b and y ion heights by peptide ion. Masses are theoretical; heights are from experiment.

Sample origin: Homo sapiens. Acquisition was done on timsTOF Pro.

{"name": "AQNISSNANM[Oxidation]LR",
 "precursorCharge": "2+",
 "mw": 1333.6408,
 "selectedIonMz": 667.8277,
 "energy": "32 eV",
 "msms": [[314.146, 100, "b3"], [427.230, 19, "b4"], [435.238, 32, "y3"], [514.262, 47, "b5"], [549.281, 72, "y4"], [601.294, 58, "b6"], [620.318, 81, "y5"], [734.361, 71, "y6"], [821.393, 48, "y7"], [908.425, 84, "y8"], [1021.510, 47, "y9"], [1047.452, 32, "b10"], [1135.552, 49, "y10"]]}

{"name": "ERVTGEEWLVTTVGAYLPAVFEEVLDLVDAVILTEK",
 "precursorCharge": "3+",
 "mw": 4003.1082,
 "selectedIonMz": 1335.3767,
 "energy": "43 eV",
 "msms": [[490.287, 39, "y4"], [603.371, 72, "y5"], [773.477, 20, "y7"], [814.918, 83, "b15²⁺"], [888.504, 45, "y8"], [952.991, 100, "b17²⁺"], [987.572, 24, "y9"], [1086.570, 43, "b20²⁺"], [1100.656, 18, "y10"]]}

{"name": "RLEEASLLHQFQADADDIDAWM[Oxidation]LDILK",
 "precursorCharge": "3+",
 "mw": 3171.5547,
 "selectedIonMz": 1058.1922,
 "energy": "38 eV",
 "msms": [[488.308, 34, "y4"], [525.291, 68, "b9²⁺"], [662.854, 73, "b11²⁺"], [762.402, 100, "b13²⁺"], [799.431, 43, "b7"], [819.915, 45, "b14²⁺"], [1084.516, 43, "b19²⁺"]]}

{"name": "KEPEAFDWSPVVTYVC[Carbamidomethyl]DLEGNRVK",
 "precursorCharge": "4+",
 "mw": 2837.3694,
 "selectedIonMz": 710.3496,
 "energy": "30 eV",
 "msms": [[246.181, 37, "y2"], [502.230, 45, "b8²⁺"], [545.769, 56, "y9²⁺"], [594.272, 61, "b10²⁺"], [676.835, 45, "y11²⁺"], [702.346, 54, "b6"], [727.359, 65, "y12²⁺"], [776.893, 79, "y13²⁺"], [817.373, 30, "b7"], [826.427, 92, "y14²⁺"], [874.930, 100, "b15²⁺"], [874.954, 36, "y15²⁺"], [1003.452, 23, "b8"], [1090.484, 5, "b9"]]}

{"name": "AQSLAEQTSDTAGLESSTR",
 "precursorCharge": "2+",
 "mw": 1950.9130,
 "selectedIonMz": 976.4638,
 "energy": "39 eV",
 "msms": [[450.231, 7, "y4"], [471.256, 48, "b5"], [579.273, 69, "y5"], [600.299, 100, "b6"], [728.357, 52, "b7"], [749.379, 79, "y7"], [820.416, 43, "y8"], [1203.549, 19, "b12"], [1352.629, 79, "y13"]]}